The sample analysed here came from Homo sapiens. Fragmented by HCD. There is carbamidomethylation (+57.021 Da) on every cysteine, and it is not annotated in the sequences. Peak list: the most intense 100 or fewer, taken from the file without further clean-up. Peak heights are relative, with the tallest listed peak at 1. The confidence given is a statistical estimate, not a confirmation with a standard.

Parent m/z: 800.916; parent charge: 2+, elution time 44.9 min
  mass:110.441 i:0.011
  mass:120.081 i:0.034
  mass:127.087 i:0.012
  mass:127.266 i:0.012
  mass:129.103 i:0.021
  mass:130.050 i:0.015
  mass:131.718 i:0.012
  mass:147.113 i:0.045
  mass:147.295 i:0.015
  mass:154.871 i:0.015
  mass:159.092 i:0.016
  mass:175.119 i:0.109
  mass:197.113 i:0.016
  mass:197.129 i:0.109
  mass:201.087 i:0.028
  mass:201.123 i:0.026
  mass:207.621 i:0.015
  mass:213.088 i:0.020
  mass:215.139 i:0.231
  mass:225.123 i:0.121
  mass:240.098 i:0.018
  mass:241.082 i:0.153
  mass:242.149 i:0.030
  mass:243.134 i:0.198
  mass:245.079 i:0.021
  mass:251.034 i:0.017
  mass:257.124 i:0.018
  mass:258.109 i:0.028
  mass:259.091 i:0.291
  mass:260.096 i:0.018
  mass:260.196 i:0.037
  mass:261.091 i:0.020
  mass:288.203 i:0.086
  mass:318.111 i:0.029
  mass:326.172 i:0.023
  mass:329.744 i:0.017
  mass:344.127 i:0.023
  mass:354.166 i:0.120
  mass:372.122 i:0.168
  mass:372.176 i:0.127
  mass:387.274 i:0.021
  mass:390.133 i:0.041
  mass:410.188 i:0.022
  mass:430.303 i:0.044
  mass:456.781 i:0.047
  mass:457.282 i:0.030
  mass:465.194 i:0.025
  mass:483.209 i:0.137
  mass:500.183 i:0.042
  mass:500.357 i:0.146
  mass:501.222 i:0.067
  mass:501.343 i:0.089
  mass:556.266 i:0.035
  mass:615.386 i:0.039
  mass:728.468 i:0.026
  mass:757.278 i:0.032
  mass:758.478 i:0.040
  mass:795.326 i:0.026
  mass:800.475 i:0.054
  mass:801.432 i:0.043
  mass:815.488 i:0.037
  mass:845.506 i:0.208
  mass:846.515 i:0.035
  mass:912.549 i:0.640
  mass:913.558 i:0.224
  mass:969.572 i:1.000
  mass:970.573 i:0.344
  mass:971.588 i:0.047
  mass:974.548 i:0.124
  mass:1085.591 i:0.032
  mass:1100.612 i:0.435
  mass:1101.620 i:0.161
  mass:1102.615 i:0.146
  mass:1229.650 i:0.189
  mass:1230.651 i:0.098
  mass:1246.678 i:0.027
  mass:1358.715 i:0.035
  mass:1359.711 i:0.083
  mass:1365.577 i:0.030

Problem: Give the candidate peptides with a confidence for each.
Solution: ELEEMGPSLDLVLR
Reliability: very strong, 99%

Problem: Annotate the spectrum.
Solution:
175.119 → y1
201.123 → internal SL
215.139 → a2
225.123 → b2-H2O
241.082 → internal EE-H2O
243.134 → b2
259.091 → internal EE
260.096 → internal EE iso1
261.091 → internal EM
288.203 → y2
318.111 → internal EMG
354.166 → b3-H2O
372.122 → internal EEM-H2O
372.176 → b3
387.274 → y3
390.133 → internal EEM
456.781 → y8^2+
457.282 → y8^2+ iso1
483.209 → b4-H2O
500.357 → y4
501.222 → b4
615.386 → y5
728.468 → y6
815.488 → y7
912.549 → y8
913.558 → y8 iso1
969.572 → y9
970.573 → y9 iso1
1100.612 → y10
1101.620 → y10 iso1
1102.615 → y10 iso2
1229.650 → y11
1230.651 → y11 iso1
1358.715 → y12

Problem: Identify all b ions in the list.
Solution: b2, b3 and b4.